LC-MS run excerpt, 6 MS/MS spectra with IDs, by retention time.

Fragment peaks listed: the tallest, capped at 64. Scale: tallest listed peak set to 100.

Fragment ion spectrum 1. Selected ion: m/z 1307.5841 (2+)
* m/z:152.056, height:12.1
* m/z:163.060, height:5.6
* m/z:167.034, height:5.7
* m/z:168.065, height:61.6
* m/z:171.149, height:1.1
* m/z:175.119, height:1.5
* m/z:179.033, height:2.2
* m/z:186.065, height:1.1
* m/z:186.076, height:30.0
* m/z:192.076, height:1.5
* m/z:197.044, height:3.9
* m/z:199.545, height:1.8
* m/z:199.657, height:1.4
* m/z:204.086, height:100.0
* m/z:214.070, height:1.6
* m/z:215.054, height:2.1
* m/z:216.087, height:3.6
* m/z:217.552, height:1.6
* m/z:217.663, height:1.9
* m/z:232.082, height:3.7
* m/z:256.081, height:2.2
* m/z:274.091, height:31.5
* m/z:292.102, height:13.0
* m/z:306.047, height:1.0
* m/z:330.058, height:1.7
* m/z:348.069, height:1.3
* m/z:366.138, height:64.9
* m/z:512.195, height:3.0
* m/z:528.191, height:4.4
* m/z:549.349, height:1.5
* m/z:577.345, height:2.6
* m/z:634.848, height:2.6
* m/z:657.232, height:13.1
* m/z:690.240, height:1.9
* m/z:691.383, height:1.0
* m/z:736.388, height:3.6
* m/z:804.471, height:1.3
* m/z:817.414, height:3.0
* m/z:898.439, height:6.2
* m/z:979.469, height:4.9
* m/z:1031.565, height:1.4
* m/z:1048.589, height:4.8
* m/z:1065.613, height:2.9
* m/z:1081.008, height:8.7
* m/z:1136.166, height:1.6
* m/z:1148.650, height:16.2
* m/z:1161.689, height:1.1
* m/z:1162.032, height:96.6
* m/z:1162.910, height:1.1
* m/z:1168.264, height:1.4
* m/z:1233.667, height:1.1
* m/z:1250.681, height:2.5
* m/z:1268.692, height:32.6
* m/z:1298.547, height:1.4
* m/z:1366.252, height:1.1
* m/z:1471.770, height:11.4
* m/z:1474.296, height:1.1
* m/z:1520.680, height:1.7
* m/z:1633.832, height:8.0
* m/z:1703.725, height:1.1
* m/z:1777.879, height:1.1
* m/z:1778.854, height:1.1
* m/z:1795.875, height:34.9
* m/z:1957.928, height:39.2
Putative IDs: {"VVLGAHNLSR, glycosylated (about 1549 Da of glycan, composition uncertain)": "90%"}
Marked peaks: 168.065 ox HexNAc-2H2O, 171.149 a2+, 175.119 y1+, 186.076 ox HexNAc-H2O, 204.086 ox HexNAc, 274.091 ox NeuAc-H2O, 292.102 ox NeuAc, 366.138 ox HexHexNAc, 528.191 ox Hex2HexNAc, 549.349 a6+, 577.345 b6+, 634.848 Y1++, 657.232 ox HexHexNAcNeuAc, 691.383 b7+, 736.388 y7-H2O+, 804.471 b8+, 817.414 Y3++, 898.439 Y4++, 979.469 Y5++, 1065.613 Y0+, 1268.692 Y1+, 1471.770 Y2+, 1633.832 Y3+, 1795.875 Y4+, 1957.928 Y5+

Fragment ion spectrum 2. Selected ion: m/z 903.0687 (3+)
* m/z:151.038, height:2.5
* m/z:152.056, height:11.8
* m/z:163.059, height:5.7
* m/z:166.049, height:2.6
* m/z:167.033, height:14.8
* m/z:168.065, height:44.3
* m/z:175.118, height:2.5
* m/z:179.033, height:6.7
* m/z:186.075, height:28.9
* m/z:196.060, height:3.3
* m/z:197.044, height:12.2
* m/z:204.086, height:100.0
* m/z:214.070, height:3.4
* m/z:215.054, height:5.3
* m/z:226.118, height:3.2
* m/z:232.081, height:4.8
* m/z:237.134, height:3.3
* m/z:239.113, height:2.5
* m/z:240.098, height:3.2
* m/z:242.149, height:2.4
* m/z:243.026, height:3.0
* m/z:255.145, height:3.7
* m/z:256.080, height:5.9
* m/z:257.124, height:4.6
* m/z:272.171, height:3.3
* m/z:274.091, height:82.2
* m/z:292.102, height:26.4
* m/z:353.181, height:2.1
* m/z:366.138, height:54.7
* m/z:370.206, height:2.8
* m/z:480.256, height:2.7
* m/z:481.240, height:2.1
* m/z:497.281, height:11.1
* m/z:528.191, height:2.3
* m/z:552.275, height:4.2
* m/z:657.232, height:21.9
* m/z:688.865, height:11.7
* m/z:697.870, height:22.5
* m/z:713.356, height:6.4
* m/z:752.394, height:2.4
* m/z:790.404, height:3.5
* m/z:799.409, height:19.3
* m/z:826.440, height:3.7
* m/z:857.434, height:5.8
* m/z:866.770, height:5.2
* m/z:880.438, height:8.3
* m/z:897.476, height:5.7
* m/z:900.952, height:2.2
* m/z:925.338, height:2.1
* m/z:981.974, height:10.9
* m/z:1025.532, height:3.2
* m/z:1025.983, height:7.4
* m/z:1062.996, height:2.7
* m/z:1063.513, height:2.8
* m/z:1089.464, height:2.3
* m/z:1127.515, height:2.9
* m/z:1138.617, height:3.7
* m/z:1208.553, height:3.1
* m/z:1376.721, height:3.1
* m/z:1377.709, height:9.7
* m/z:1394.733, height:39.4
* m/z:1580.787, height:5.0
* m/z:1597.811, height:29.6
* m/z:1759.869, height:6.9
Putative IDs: {"QQLQALS[Glycan:O-HexNAc2Hex2NeuAc2]EPQPR": "90%"}
Modifications: O-linked sugar of composition HexNAc2Hex2NeuAc2 on S7 | Molecular formula: C109H179N23O56 | Calculated mass: 2706.1866 Da | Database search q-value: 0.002
Marked peaks: 168.065 ox HexNAc-2H2O, 175.118 y1+, 186.075 ox HexNAc-H2O, 204.086 ox HexNAc, 226.118 int. PQ, 239.113 b2-H2O+, 240.098 b2-NH3+, 242.149 int. QL, 255.145 y2-NH3+, 257.124 b2+, 272.171 y2+, 274.091 ox NeuAc-H2O, 292.102 ox NeuAc, 353.181 b3-NH3+, 366.138 ox HexHexNAc, 370.206 b3+, 480.256 b4-H2O+, 481.240 b4-NH3+, 497.281 y4+, 528.191 ox Hex2HexNAc, 552.275 b5-NH3+, 657.232 ox HexHexNAcNeuAc, 697.870 Y0++, 713.356 y6+, 752.394 b7-NH3+, 799.409 Y1++, 826.440 y7+, 897.476 y8+, 1025.532 y9+, 1138.617 y10+, 1394.733 Y0+, 1597.811 Y1+

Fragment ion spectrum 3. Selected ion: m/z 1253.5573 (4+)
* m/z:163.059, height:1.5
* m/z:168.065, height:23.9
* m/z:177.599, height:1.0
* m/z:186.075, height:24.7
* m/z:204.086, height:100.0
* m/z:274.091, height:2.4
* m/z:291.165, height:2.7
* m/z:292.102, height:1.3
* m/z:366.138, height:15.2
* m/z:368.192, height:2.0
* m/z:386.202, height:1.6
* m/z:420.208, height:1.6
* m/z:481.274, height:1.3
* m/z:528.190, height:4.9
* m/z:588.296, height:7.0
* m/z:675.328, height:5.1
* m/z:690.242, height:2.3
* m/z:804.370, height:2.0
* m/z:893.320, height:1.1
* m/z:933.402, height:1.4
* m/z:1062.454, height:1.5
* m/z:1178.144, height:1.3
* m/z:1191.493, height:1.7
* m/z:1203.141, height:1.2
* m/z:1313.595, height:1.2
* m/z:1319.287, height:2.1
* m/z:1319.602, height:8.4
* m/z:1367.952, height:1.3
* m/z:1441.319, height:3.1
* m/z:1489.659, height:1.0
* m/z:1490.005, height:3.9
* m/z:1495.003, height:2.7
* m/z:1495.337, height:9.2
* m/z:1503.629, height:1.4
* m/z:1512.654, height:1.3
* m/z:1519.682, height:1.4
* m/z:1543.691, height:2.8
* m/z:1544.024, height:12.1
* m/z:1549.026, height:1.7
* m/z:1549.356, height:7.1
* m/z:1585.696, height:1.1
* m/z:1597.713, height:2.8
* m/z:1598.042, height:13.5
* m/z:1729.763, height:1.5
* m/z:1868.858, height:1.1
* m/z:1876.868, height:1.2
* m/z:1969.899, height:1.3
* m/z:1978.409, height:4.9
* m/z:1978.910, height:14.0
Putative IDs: {"LGNTISSLFGGGTTPDAKENGTDTVQEEEESPAEGSK plus an N-glycan near 1257 Da; its composition is open, taking the precursor as the M+1 isotope peak": "90%"}
Marked peaks: 168.065 ox HexNAc-2H2O, 186.075 ox HexNAc-H2O, 204.086 ox HexNAc, 291.165 y3+, 366.138 ox HexHexNAc, 368.192 b4-H2O+, 386.202 b4+, 420.208 y4+, 481.274 b5-H2O+, 528.190 ox Hex2HexNAc, 588.296 y6+, 675.328 y7+, 804.370 y8+, 1062.454 y10+, 1191.493 y11+, 1495.003 Y4+++, 1495.337 Y4+++ 13C, 1519.682 y14+, 1549.026 Y5+++, 1549.356 Y5+++ 13C, 1876.868 Y0++, 1978.409 Y1++, 1978.910 Y1++ 13C

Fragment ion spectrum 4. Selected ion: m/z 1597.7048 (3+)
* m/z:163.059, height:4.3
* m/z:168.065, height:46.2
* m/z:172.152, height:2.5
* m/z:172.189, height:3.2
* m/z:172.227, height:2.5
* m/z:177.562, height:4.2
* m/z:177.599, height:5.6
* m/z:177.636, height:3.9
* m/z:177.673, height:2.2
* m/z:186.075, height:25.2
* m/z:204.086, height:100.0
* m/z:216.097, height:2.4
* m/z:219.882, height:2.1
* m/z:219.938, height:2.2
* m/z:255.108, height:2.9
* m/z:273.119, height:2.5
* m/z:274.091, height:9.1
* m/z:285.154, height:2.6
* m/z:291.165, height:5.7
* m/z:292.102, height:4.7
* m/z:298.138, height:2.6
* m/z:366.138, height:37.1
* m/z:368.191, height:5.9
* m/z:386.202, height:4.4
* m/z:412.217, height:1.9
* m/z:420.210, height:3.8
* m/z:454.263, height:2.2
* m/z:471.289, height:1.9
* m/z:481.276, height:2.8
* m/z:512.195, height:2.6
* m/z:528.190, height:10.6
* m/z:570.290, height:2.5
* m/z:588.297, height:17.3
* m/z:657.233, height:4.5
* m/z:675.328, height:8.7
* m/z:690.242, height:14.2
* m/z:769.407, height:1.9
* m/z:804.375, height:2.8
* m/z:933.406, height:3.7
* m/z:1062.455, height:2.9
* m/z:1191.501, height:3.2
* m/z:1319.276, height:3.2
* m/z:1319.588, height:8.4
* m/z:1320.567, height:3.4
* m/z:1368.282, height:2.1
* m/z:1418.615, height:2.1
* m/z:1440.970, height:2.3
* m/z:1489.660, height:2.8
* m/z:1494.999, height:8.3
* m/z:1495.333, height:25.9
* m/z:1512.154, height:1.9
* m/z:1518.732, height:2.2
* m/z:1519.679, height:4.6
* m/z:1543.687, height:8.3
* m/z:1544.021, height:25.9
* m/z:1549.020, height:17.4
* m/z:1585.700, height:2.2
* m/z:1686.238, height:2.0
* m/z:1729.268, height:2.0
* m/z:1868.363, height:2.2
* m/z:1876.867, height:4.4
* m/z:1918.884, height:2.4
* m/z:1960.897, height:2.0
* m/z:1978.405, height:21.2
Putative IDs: {"LGNTISSLFGGGTTPDAKENGTDTVQEEEESPAEGSK plus an N-glycan near 1038 Da; its composition is open": "90%"}
Marked peaks: 168.065 ox HexNAc-2H2O, 186.075 ox HexNAc-H2O, 204.086 ox HexNAc, 216.097 int. NT, 255.108 int. GNT-H2O, 273.119 int. GNT, 285.154 b3+, 291.165 y3+, 298.138 int. PAE, 366.138 ox HexHexNAc, 368.191 b4-H2O+, 386.202 b4+, 412.217 int. PDAK, 420.210 y4+, 481.276 b5-H2O+, 512.195 ox HexHexNAcFuc, 528.190 ox Hex2HexNAc, 570.290 y6-H2O+, 588.297 y6+, 675.328 y7+, 769.407 b8-NH3+, 804.375 y8+, 933.406 y9+, 1062.455 y10+, 1191.501 y11+, 1319.276 Y1+++, 1418.615 y13+, 1440.970 Y3+++, 1494.999 Y4+++, 1495.333 Y4+++ 13C, 1518.732 b16+, 1519.679 y14+, 1549.020 Y5+++, 1876.867 Y0++, 1978.405 Y1++

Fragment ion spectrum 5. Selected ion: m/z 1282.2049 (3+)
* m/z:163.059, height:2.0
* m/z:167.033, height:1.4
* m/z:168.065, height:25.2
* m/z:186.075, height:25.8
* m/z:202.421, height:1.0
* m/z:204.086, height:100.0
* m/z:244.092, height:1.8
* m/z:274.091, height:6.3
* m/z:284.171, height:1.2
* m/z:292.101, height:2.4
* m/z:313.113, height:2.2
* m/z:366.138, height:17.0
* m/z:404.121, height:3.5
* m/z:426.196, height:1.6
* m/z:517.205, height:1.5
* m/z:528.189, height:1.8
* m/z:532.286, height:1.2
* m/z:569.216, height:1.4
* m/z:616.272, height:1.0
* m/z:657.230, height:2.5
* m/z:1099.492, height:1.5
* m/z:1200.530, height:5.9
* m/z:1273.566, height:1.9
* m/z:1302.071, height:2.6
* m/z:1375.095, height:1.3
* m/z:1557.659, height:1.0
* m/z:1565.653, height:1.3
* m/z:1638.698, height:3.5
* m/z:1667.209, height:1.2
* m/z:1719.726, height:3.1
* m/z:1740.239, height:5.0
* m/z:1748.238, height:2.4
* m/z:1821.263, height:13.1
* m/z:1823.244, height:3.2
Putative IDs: {"DQC[Carbamidomethyl]IVDDITYNVNDTFHK carrying about 1648 Da of N-glycan of unsettled composition": "90%"}
Marked peaks: 168.065 ox HexNAc-2H2O, 186.075 ox HexNAc-H2O, 204.086 ox HexNAc, 244.092 b2+, 284.171 y2+, 366.138 ox HexHexNAc, 404.121 b3+, 517.205 b4+, 528.189 ox Hex2HexNAc, 532.286 y4+, 616.272 b5+, 1200.530 Y1++, 1273.566 Y1+Fuc++, 1302.071 Y2++, 1375.095 Y2+Fuc++

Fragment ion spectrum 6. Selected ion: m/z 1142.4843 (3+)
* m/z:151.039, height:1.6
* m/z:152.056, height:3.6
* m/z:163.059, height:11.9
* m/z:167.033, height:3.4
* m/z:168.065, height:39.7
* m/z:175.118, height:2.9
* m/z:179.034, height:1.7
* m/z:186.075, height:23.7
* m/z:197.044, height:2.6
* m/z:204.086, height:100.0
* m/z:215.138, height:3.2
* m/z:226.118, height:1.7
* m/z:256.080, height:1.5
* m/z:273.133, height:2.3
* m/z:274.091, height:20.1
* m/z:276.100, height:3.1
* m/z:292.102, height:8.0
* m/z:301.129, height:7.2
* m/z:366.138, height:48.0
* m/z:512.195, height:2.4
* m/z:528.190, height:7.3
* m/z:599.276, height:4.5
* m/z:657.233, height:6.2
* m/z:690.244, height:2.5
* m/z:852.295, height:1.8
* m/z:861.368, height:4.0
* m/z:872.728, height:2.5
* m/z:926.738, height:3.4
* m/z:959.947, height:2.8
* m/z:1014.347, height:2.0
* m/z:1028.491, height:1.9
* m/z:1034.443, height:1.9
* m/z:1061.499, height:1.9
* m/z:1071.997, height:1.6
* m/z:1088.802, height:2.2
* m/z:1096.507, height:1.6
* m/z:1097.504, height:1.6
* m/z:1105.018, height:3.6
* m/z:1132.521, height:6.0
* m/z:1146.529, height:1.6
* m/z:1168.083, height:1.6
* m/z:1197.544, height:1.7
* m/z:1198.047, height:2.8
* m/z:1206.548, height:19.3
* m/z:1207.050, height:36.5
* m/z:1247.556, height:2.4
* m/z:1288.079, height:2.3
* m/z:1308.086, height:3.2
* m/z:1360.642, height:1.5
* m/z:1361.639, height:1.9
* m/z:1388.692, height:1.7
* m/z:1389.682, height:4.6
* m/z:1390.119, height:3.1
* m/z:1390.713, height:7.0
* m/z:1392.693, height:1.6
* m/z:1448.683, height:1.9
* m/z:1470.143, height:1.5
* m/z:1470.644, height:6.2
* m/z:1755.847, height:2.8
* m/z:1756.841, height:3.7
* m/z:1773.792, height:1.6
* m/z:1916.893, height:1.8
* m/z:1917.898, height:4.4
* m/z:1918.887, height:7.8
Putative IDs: {"YHYNGTLLDGTLFDSSYSR carrying about 1216 Da of N-glycan of unsettled composition": "90%"}
Marked peaks: 168.065 ox HexNAc-2H2O, 175.118 y1+, 186.075 ox HexNAc-H2O, 204.086 ox HexNAc, 215.138 int. TL, 273.133 a2+, 301.129 b2+, 366.138 ox HexHexNAc, 528.190 ox Hex2HexNAc, 599.276 y5+, 861.368 y7+, 1034.443 Y5+++, 1105.018 Y0++, 1132.521 y10+, 1206.548 Y1++, 1207.050 Y1++ 13C, 1247.556 y11+, 1308.086 Y2++, 1360.642 y12+, 1361.639 y12+ 13C, 1470.143 Y4++

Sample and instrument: Enzyme used for proteolysis: trypsin. Fragmentation was done with HCD.